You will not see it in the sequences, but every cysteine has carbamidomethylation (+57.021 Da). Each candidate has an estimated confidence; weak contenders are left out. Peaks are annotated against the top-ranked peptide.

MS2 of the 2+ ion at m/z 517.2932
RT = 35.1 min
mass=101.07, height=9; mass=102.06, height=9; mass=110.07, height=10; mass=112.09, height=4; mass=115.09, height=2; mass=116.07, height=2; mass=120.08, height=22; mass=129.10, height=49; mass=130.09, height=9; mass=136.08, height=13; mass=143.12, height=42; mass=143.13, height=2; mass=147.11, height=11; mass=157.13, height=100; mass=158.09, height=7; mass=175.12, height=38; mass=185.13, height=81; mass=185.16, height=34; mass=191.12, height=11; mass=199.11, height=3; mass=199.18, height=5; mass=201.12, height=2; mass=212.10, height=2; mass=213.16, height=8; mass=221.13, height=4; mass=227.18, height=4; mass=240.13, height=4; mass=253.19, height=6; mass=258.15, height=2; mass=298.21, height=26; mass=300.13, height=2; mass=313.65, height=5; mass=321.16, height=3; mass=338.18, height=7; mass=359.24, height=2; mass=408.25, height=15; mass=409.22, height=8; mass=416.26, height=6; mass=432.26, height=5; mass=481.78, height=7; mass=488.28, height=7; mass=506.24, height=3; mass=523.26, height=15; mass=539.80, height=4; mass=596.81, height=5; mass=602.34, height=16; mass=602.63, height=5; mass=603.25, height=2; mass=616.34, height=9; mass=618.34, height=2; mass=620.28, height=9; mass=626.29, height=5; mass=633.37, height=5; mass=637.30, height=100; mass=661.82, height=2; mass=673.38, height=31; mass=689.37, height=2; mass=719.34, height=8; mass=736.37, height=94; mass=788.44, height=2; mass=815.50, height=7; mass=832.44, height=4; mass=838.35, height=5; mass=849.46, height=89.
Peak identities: 175.12 (y1 +R), 338.18 (y2 +Y), 409.22 (y3 +A), 523.26 (y4 +N), 637.30 (y5 +N), 736.37 (y6 +V), 849.46 (y7 +L), 185.13 (b2 +AL), 298.21 (b3 +L), 158.09 (y1-NH3), 321.16 (y2-NH3), 506.24 (y4-NH3), 620.28 (y5-NH3), 719.34 (y6-NH3), 832.44 (y7-NH3), 157.13 (a2), 185.16 (LV-CO internal), 199.18 (LL-CO internal), 213.16 (LV internal), 227.18 (LL internal), 300.13 (NNA internal), 112.09 (imm R-NH3), 136.08 (imm Y)
Best candidate: ALLVNNAYR [very strong, 99%]
Mods: none; Elemental formula: C46H76N14O13; Mass error: +0.2 ppm; Matched intensity: 65%; Protein: Serine/threonine kinase-like domain-containing protein STKLD1 (STKLD1, Q8NE28); Organism: Homo sapiens
Likely also present: WHQEEGAVQEALR (3+, m/z 518.26): 359.24 (y3), 488.28 (y4), 616.34 (y5), 838.35 (b7)

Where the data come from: The sample comes from Homo sapiens. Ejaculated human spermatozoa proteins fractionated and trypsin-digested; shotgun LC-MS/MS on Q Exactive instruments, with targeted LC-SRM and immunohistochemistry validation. Sample conditions: material: ejaculated spermatozoa. Digestion enzyme: trypsin. How were the ions fragmented? By HCD.